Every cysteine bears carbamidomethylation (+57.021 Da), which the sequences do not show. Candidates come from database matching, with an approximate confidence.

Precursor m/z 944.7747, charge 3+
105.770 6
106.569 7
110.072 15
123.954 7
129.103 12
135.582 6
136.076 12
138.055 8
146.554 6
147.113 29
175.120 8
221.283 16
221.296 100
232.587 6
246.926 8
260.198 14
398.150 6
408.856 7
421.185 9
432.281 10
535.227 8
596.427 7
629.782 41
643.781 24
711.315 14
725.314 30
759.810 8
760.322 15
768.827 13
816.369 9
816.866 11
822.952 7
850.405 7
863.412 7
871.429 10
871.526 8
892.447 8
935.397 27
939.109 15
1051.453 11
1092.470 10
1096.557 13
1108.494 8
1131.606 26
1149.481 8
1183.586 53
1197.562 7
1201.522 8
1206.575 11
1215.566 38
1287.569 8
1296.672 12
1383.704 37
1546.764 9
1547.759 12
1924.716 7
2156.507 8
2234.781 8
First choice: GPEHNTLNNDGHYSISYSDLGEATLK 99%
Theoretical neutral mass: 2831.2998 Da; Mass error: +0.9 ppm; Intensity explained: 49%; Bond coverage: 15 of 25; From protein: Triple functional domain protein (TRIO, O75962); Residues: 2720-2745; Protein's organism: Homo sapiens; Precursor neutral mass: 2831.302 Da
Peak assignments: 110.072 H immonium, 129.103 y(1)-18, 136.076 Y immonium, 147.113 y(1), 260.198 y(2), 421.185 b(4), 432.281 y(4), 535.227 b(5), 643.781 b(12)^2+, 725.314 b(13)^2+, 760.322 b(14)-17^2+, 768.827 b(14)^2+, 816.369 b(15)-18^2+, 816.866 b(15)-17^2+, 850.405 y(23)^3+, 863.412 b(8), 939.109 p-17^3+, 1051.453 b(19)^2+, 1092.470 b(10), 1096.557 y(10), 1149.481 b(11), 1183.586 y(11), 1197.562 y(22)-18^2+, 1206.575 y(22)^2+, 1296.672 y(12), 1383.704 y(13), 1546.764 y(14), 1547.759 y(14) isotope

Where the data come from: Sample: Homo sapiens. The sample: material: kidney tissue; method: LC-MS/MS, Q Exactive HF. Proteins were digested with trypsin. The peptide ions were fragmented by HCD.